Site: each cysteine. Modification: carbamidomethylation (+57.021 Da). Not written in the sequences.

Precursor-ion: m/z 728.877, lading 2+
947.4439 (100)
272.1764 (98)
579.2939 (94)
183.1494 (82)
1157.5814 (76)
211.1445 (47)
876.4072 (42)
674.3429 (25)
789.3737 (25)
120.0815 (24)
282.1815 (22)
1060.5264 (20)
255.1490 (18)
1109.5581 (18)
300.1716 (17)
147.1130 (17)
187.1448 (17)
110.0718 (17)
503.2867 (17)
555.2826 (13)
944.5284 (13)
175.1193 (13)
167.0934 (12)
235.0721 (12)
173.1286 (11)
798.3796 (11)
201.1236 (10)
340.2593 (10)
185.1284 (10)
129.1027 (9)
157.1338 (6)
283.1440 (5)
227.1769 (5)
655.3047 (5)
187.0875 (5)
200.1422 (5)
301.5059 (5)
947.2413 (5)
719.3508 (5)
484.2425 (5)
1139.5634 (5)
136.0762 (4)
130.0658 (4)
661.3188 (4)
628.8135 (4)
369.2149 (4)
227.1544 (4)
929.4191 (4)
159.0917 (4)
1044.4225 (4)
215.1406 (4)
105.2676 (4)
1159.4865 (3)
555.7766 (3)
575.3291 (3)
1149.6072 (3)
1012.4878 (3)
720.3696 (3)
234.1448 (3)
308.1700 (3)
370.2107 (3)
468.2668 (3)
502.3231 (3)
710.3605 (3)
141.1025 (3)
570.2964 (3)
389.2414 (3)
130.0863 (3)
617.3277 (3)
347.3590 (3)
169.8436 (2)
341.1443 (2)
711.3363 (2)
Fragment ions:
147.1130 y1
234.1448 y2
503.2867 y5
617.3277 y6
674.3429 y7
789.3737 y8
876.4072 y9
947.4439 y10
1060.5264 y11
1157.5814 y12
579.2939 y12++
300.1716 b2
129.1027 y1-H2O
130.0863 y1-NH3
1139.5634 y12-H2O
272.1764 a2
720.3696 precursor-NH3++
157.1338 int(IA-CO)
183.1494 int(IP-CO)
185.1284 int(IA)
211.1445 int(IP)
282.1815 int(PIA)
369.2149 int(PIAS)
484.2425 int(PIASN(+0.98))
159.0917 Imm-W
Assignment: WIPIASN(+0.98)GNPTASK 99%
Modifications: deamidation on N7
Molecular formula: C65H101N17O21
Monoisotopic mass: 1455.7358 Da
Bond coverage: 10 of 13
Species: Gallus gallus
Observed mass: 1455.739 Da

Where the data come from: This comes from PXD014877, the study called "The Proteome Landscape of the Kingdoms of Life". Experimental condition: organism: Gallus gallus; fraction: high-pH fraction 7. Digestion enzyme: trypsin. The instrument in this experiment was Q Exactive; ions were fragmented by HCD.